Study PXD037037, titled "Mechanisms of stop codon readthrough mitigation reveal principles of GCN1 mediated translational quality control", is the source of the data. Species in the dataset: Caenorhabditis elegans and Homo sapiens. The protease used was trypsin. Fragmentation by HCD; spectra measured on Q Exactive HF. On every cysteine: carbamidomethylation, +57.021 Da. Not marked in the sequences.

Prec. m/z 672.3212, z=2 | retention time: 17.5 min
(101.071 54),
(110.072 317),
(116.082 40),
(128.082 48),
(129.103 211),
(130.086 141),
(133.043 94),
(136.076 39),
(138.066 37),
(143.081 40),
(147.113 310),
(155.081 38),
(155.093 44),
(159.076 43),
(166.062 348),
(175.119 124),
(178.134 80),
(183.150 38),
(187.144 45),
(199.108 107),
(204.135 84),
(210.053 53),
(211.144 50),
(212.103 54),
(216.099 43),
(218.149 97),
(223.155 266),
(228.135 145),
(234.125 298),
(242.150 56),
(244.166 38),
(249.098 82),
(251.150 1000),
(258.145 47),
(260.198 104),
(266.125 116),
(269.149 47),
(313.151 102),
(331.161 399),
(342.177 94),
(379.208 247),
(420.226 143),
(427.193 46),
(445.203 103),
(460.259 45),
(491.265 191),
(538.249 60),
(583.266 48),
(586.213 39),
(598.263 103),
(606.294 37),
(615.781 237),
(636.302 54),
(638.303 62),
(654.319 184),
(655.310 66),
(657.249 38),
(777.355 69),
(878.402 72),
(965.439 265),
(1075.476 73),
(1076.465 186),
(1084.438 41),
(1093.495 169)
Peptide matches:
1. LHQSTGNDACIK (99%)
Elemental formula: C54H90N18O20S
Calculated monoisotopic mass: 1342.6299 Da
Precursor error: -1.6 ppm
Backbone bonds with an ion: 10 of 11
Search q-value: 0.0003
Taxon: Caenorhabditis elegans
Order not fixed by the main ion series: G6-N7
Ion assignments:
(101.071 54) (imm(Q)),
(110.072 317) (imm(H)),
(116.082 40) (?),
(128.082 48) (?),
(129.103 211) (y1-H2O),
(130.086 141) (y1-NH3),
(133.043 94) (imm(C(cam))),
(136.076 39) (?),
(138.066 37) (?),
(143.081 40) (?),
(147.113 310) (y1),
(155.081 38) (?),
(155.093 44) (?),
(159.076 43) (internal-TG),
(166.062 348) (?),
(175.119 124) (?),
(178.134 80) (?),
(183.150 38) (?),
(187.144 45) (?),
(199.108 107) (?),
(204.135 84) (?),
(210.053 53) (?),
(211.144 50) (?),
(212.103 54) (?),
(216.099 43) (internal-QS),
(218.149 97) (?),
(223.155 266) (a2),
(228.135 145) (?),
(234.125 298) (?),
(242.150 56) (?),
(244.166 38) (?),
(249.098 82) (?),
(251.150 1000) (b2),
(258.145 47) (?),
(260.198 104) (y2),
(266.125 116) (internal-HQ),
(269.149 47) (?),
(313.151 102) (?),
(331.161 399) (?),
(342.177 94) (?),
(379.208 247) (b3),
(420.226 143) (y3),
(427.193 46) (b8^2+),
(445.203 103) (?),
(460.259 45) (?),
(491.265 191) (y4),
(538.249 60) (y10-H2O^2+),
(583.266 48) (?),
(586.213 39) (?),
(598.263 103) (?),
(606.294 37) (y5),
(615.781 237) (y11^2+),
(636.302 54) (?),
(638.303 62) (?),
(654.319 184) (?),
(655.310 66) (?),
(657.249 38) (?),
(777.355 69) (y7),
(878.402 72) (y8),
(965.439 265) (y9),
(1075.476 73) (y10-H2O),
(1076.465 186) (y10-NH3),
(1084.438 41) (b10),
(1093.495 169) (y10)